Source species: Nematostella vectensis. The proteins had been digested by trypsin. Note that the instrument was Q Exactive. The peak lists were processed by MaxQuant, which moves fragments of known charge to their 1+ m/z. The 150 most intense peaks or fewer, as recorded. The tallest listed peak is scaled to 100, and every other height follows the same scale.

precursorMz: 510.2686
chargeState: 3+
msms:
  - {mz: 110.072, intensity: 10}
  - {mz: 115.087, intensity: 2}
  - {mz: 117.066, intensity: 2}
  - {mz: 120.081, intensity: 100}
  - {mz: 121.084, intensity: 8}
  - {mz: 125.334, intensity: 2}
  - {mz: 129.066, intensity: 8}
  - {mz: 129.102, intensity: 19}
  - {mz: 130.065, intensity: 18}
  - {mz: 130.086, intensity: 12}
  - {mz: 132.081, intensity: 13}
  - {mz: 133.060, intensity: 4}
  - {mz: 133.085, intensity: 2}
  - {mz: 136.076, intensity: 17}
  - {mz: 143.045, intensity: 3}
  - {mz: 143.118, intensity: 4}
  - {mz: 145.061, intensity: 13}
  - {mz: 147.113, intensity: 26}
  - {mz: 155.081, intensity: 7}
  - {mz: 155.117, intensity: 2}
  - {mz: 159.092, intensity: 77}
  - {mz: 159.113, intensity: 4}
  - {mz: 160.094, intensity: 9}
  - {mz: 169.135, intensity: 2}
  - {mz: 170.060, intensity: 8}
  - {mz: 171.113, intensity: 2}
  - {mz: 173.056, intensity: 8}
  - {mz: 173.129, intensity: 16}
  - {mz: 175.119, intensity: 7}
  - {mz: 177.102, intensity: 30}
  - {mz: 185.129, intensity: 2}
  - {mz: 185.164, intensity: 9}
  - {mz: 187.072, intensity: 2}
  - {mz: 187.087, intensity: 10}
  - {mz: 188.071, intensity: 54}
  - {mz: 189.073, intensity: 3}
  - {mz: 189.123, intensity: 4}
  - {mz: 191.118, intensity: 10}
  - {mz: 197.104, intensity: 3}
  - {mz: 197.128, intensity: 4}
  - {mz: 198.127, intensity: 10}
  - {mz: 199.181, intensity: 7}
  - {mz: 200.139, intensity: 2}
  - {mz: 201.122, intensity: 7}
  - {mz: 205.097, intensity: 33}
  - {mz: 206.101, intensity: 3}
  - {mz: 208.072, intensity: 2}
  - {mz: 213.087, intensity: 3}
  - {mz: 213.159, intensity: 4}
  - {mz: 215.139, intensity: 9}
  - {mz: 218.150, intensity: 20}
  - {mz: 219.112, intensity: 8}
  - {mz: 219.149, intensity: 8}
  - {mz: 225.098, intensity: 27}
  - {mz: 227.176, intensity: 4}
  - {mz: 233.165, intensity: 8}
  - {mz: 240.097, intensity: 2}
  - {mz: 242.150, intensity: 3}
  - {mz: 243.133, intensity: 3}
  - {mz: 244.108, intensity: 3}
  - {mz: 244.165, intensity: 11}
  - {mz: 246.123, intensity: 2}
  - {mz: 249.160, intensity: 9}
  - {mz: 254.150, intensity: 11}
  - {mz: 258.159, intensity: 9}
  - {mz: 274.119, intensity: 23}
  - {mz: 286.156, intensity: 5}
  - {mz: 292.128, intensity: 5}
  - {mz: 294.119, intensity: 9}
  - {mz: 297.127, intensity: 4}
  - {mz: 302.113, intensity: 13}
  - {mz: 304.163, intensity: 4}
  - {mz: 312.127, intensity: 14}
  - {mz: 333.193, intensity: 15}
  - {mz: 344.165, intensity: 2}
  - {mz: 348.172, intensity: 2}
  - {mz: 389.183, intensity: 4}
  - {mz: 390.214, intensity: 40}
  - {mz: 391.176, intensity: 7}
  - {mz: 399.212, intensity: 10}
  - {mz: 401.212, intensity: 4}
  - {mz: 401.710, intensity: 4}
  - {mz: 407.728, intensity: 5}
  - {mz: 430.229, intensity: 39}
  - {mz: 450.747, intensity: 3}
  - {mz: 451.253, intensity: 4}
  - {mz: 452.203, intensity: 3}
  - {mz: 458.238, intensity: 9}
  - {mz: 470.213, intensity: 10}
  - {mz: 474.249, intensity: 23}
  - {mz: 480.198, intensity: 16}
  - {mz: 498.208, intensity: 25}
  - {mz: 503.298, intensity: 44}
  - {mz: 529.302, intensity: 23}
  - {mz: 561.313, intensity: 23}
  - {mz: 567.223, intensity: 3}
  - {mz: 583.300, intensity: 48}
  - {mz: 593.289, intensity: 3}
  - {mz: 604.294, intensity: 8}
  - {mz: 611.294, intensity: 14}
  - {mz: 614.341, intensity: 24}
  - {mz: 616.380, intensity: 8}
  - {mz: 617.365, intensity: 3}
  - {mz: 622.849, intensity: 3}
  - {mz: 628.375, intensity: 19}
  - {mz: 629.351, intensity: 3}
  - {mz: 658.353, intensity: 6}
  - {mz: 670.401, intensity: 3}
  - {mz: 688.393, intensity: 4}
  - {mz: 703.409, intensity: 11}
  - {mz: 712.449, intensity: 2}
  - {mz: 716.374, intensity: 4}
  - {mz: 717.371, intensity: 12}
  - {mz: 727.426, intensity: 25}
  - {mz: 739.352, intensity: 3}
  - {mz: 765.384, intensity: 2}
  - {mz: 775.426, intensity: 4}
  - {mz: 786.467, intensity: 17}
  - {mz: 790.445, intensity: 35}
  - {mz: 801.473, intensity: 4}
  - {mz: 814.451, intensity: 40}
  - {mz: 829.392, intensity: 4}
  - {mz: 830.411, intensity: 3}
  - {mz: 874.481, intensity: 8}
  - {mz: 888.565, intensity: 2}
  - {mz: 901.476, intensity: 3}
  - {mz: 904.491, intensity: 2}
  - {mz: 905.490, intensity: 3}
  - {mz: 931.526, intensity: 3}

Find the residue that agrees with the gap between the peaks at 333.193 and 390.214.
The gap equals 57.021 and corresponds to glycine (G), which has a residue mass of 57.021.

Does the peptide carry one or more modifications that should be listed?
No, none to report.

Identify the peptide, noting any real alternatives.
SHSWIQSSIIGWK
Confidence in the match: 99%
Alternatives: none close

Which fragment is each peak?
{"159.09": "imm(W)", "583.30": "a5", "503.30": "y4", "390.21": "y3", "790.45": "y7", "225.10": "b2", "147.11": "y1", "498.21": "b4", "129.10": "y1-H2O", "480.20": "b4-H2O", "333.19": "y2", "611.29": "b5", "312.13": "b3", "130.09": "y1-NH3", "703.41": "y6", "110.07": "imm(H)", "470.21": "a4", "160.09": "imm(W) isotope", "294.12": "b3-H2O", "616.38": "y5", "593.29": "b5-H2O", "901.48": "y8-NH3", "450.75": "y8-H2O++", "197.10": "a2", "739.35": "b6"}

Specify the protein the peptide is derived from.
mannose-1-phosphate guanylyltransferase (NEMVEDRAFT_v1g162365, A7RT58), residues 299 to 311.

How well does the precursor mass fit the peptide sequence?
The m/z calculates to 510.2684, so the error is +0.4 ppm.

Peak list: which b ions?
b2, b3, b4, b5 and b6.

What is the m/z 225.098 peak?
m/z: 225.098 | Ion: b2 | Description: the first 2 residues (SH), charge 1+